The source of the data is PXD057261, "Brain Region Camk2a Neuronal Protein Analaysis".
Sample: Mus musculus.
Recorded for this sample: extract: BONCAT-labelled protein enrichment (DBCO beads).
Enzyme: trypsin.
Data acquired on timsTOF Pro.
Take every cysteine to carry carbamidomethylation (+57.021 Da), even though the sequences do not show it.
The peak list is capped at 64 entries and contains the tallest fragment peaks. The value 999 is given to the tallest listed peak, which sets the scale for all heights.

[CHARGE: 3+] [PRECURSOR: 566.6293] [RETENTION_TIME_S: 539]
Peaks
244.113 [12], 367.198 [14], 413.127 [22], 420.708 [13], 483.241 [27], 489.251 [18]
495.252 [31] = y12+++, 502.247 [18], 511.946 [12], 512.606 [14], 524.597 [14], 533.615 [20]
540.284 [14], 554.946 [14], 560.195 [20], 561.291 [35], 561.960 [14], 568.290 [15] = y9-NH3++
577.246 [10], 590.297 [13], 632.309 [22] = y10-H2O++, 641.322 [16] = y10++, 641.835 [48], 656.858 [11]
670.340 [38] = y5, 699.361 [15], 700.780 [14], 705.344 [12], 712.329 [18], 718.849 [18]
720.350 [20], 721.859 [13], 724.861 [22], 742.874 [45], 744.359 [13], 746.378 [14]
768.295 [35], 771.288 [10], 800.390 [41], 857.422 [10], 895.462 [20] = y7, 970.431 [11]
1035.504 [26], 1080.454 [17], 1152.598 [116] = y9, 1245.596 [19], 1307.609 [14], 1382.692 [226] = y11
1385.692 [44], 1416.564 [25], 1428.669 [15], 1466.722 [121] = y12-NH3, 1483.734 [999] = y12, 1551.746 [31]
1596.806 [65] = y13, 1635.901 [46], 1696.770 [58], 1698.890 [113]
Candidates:
1) TLTTETRPQPHFNR (0.99)
Modified residues: none | Cleavages seen: 7 of 13 | Organism: Mus musculus | Precursor neutral mass: 1696.866 Da